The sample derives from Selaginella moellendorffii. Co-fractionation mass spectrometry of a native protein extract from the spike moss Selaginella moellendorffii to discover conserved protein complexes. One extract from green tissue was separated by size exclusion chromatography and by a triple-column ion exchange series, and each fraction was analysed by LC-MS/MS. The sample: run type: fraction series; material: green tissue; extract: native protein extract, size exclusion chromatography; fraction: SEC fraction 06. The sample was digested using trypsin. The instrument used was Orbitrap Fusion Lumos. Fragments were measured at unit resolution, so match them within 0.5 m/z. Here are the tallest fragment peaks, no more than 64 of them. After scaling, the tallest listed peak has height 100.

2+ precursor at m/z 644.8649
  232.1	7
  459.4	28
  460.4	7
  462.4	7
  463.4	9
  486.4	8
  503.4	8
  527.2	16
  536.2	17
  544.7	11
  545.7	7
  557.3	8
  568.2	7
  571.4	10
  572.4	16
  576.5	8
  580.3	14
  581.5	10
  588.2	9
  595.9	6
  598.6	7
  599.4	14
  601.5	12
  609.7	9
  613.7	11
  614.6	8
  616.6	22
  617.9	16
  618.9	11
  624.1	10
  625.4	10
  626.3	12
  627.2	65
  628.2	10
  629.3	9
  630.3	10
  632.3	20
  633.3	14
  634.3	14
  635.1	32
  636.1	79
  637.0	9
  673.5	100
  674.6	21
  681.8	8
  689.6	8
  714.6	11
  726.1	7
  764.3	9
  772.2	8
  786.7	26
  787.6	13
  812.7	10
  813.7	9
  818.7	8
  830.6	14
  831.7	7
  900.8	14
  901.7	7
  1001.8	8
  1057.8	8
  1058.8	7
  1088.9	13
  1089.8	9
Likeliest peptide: ISSTNITINIGR 99%
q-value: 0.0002; Protein match: Small ribosomal subunit protein uS8c (rps8, C7B2I1); Location: 26-37; Neutral mass: 1287.715 Da
Assigned peaks: 232.1 = y2, 459.4 = y4, 572.4 = y5, 673.5 = y6, 786.7 = y7, 900.8 = y8, 1001.8 = y9, 1088.9 = y10, 503.4 = b5, 616.6 = b6, 830.6 = b8, 1057.8 = b10, 486.4 = b5-NH3, 598.6 = b6-H2O, 599.4 = b6-NH3, 812.7 = b8-H2O, 689.6 = a7, 636.1 = precursor-H2O 2+, 460.4 = y4 isotope, 674.6 = y6 isotope, 787.6 = y7 isotope, 831.7 = b8 isotope, 901.7 = y8 isotope, 1058.8 = b10 isotope, 1089.8 = y10 isotope